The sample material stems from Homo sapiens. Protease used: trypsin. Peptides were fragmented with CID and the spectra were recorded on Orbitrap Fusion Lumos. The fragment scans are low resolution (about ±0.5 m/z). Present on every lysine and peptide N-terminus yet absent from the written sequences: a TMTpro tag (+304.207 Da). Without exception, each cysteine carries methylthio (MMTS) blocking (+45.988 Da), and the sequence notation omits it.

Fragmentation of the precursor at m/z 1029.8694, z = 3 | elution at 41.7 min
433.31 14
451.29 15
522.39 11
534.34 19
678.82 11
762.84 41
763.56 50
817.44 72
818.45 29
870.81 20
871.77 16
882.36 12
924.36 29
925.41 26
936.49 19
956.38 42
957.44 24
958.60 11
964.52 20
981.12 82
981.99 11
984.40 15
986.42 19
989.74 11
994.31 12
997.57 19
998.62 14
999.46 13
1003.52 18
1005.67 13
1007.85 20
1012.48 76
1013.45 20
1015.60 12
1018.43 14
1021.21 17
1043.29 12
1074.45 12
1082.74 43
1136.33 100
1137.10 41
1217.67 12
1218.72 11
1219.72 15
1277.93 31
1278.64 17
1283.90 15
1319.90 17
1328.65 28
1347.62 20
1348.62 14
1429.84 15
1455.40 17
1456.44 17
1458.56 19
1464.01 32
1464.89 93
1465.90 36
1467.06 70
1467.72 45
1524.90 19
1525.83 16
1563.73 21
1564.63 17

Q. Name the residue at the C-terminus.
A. The residue is lysine (K).

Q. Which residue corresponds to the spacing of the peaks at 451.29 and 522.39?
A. Difference 71.10, in line with alanine (A) (residue mass 71.04).

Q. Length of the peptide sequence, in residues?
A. Peptide length = 22 residues.

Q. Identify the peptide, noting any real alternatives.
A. QTPADGEASGESEPAKGSEEAK, probability 0.99

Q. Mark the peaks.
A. 433.31 is b1 | 451.29 is y1 | 522.39 is y2 | 534.34 is b2 | 817.44 is b5 | 818.45 is b5 13C | 924.36 is y6 | 986.42 is b7-NH3 | 1003.52 is b7 | 1007.85 is y14++ | 1043.29 is y15++ | 1074.45 is b8 | 1082.74 is b16++ | 1136.33 is y17++ | 1277.93 is y20++ | 1283.90 is b20++ | 1328.65 is y21++ | 1347.62 is b11 | 1348.62 is b11 13C | 1524.90 is y9 | 1525.83 is y9 13C | 1563.73 is b13 | 1564.63 is b13 13C

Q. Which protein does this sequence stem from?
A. Solute carrier family 12 member 2 (SLC12A2, P55011), residues 115 to 136.

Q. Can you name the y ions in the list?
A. y1, y2, y6, y9, y14, y15, y17, y20 and y21.

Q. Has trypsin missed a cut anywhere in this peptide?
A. 1 altogether: after K16.

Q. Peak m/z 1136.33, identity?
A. m/z 1136.33 = y17++; the last 17 residues (GEASGESEPAKGSEEAK), charge 2+.